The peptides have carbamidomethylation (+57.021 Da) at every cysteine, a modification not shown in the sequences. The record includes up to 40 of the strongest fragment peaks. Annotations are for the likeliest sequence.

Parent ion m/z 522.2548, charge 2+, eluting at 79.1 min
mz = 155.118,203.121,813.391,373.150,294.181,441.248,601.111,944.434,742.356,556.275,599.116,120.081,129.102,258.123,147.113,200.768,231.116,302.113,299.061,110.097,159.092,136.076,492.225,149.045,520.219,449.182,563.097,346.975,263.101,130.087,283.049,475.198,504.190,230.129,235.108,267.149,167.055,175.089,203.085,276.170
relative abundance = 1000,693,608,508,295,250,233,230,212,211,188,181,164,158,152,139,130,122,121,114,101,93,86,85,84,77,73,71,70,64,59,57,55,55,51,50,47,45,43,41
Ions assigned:
147.113,y1+
294.181,y2+
441.248,y3+
556.275,y4+
742.356,y5+
813.391,y6+
944.434,y7+
231.116,b2+
129.102,y1-H2O+
130.087,y1-NH3+
276.170,y2-H2O+
203.121,a2+
175.089,internal-MA-CO
203.085,internal-MA
230.129,internal-AW-CO
235.108,internal-DF-CO
258.123,internal-AW
263.101,internal-DF
302.113,internal-WD
373.150,internal-AWD
449.182,internal-WDF
504.190,internal-MAWD
520.219,internal-AWDF
120.081,imm F
159.092,imm W
Ranking:
1. VMAWDFFK | 0.99
Molecular formula: C52H70N10O11S
Calculated monoisotopic mass: 1042.4946 Da
Precursor error: +0.4 ppm
Intensity explained: 66%
Bond coverage: 7 of 7
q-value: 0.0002
Residues whose order the peaks leave open: none

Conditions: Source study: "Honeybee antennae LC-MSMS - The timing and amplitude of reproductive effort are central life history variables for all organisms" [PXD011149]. Sample: Apis mellifera. Peptides were generated by digestion with trypsin. Data acquired on Q Exactive.